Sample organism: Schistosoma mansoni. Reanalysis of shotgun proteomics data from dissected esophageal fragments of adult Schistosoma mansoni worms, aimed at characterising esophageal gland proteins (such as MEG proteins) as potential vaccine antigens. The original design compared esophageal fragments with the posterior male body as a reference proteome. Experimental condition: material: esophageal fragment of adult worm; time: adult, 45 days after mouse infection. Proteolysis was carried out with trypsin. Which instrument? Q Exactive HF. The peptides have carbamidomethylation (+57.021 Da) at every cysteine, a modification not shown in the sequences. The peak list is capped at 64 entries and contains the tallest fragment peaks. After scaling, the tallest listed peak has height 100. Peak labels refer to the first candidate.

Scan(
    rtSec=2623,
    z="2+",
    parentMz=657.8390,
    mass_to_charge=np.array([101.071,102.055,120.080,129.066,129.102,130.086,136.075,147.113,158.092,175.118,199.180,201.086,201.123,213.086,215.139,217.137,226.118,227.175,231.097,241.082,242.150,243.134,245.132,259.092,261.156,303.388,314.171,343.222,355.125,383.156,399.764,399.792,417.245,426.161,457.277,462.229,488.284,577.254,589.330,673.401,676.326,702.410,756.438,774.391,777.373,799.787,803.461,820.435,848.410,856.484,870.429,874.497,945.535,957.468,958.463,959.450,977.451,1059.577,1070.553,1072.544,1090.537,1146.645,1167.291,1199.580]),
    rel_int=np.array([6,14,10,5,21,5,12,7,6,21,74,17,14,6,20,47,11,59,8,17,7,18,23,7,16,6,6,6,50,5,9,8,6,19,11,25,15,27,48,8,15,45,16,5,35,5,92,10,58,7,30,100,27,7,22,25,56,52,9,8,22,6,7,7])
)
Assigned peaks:
* 147.113 = y1
* 261.156 = y2
* 457.277 = y4
* 870.429 = y8
* 957.468 = y9
* 1070.553 = y10
* 245.132 = b2
* 129.102 = y1-H2O
* 130.086 = y1-NH3
* 217.137 = a2
Matches:
1) MLLSPDSNPVNK (0.90)
Mods: none
Theoretical neutral mass: 1313.6649 Da
Precursor mass error: -1.1 ppm
Bond coverage: 6 of 11
Taxon: Schistosoma mansoni
Precursor neutral mass: 1313.663 Da